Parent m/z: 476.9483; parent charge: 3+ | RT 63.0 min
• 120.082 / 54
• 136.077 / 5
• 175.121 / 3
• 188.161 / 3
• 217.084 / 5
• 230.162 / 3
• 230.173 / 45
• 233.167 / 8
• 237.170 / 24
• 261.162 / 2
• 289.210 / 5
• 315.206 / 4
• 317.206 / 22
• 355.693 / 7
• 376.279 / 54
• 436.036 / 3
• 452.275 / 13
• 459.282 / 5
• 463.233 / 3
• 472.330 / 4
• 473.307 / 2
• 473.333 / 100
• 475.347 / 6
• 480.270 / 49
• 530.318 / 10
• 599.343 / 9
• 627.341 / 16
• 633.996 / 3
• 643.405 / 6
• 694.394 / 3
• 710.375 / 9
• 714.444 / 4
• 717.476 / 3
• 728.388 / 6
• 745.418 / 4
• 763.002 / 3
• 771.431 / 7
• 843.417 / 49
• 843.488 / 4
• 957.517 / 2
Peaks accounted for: y1+ +K[+229.1629] (376.279), y2+ +P (473.333), y2++ (237.170), b1+ +[+229.1629]-S (317.206), b2+ +Y (480.270), b3+ +F (627.341), b4+ +T (728.388), b5+ +D (843.417), b4-H2O+ (710.375), a1+ (289.210), a2+ (452.275), a3+ (599.343), internal TD (217.084), immonium F (120.082), immonium Y (136.077), intact tag (230.173)
Proposed peptide: [+229.1629]-SYFTDLPK[+229.1629]
P(correct): 99%
Theoretical neutral mass: 1427.8066 Da
Precursor error: +11.5 ppm
Bonds covered: 7 of 7
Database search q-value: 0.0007
From protein: Lanosterol synthase (Lss, Q8BLN5)
Residues the ladder does not order: none
Apparently also in the isolation window: [+229.1629]-QTALAELVK[+229.1629] (3+), giving b2+ (459.282), y2+ (475.347), b3+ (530.318), b4+ (643.405), b5+ (714.444), y4+ (717.476), b6+ (843.488)

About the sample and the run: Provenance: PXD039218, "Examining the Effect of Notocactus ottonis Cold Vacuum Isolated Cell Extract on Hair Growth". Recorded for this sample: organism: Mus musculus; material: skin; treatment: vehicle (propylene glycol, ethanol, water); time: 1 week; fraction: 4. The proteins had been digested by trypsin. Note that the data were acquired on Q Exactive with HCD fragmentation.